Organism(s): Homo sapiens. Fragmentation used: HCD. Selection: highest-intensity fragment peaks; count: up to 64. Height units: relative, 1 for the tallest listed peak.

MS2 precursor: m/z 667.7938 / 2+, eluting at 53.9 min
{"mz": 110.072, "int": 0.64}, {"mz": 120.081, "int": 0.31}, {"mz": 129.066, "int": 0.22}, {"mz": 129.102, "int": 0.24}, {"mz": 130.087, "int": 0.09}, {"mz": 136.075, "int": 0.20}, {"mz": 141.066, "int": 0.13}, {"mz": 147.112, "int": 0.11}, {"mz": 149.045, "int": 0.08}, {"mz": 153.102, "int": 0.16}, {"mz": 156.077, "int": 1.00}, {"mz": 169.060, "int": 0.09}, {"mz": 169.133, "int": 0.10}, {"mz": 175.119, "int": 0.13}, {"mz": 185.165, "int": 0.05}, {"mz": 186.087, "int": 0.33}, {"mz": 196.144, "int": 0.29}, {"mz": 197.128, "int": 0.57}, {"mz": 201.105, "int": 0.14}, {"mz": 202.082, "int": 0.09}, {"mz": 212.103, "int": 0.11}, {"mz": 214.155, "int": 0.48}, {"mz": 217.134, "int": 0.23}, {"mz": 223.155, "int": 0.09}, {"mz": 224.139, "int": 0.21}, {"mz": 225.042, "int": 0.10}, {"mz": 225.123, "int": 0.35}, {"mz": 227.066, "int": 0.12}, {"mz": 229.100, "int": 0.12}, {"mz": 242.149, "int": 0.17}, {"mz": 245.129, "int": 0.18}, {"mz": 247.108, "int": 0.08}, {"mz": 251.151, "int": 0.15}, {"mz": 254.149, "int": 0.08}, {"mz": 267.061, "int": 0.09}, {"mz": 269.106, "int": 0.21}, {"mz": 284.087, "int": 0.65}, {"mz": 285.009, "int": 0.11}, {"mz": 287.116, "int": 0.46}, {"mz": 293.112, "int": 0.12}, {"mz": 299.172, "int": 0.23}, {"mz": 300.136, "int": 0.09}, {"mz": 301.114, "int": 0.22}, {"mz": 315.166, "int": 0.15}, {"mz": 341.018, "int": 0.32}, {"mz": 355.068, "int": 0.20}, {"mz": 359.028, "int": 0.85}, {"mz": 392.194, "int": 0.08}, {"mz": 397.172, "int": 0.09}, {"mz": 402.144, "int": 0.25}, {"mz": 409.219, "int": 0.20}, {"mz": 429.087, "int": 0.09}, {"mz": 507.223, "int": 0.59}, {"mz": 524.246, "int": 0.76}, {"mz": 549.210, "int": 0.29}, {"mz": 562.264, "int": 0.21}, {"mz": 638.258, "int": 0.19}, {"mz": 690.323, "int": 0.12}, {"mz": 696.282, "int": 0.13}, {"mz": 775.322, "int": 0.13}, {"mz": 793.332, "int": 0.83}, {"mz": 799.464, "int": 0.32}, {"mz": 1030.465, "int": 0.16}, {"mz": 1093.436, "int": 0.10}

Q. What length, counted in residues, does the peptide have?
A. The peptide is 11 residues long.

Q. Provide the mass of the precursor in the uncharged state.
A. A neutral mass of 1333.573 Da follows from (m/z − 1.00728) × 2.

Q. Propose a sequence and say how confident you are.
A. {"QLGQDPFFDMH": 0.99}

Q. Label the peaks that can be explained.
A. 156.08 [y_1], 793.33 [y_6], 524.25 [b_5-H2O], 110.07 [imm(H)], 507.22 [int(DPFF)], 214.16 [a_2], 287.12 [y_2], 225.12 [b_2-NH3], 186.09 [int(GQ)], 120.08 [imm(F)], 549.21 [y_4], 402.14 [y_3], 217.13 [int(PF-CO)], 299.17 [b_3], 301.11 [int(GQD)], 224.14 [b_2-H2O], 269.11 [y_2-H2O], 409.22 [b_4-H2O], 245.13 [int(PF)], 242.15 [b_2], 1030.47 [b_9-H2O], 696.28 [y_5], 775.32 [y_6-H2O], 1093.44 [y_9], 397.17 [y_6 2+], 392.19 [int(PFF)]

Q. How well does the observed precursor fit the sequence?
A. The mass error is -2.3 ppm, as the calculated m/z is 667.7953.

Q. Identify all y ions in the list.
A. y1, y2, y3, y4, y5, y6 and y9.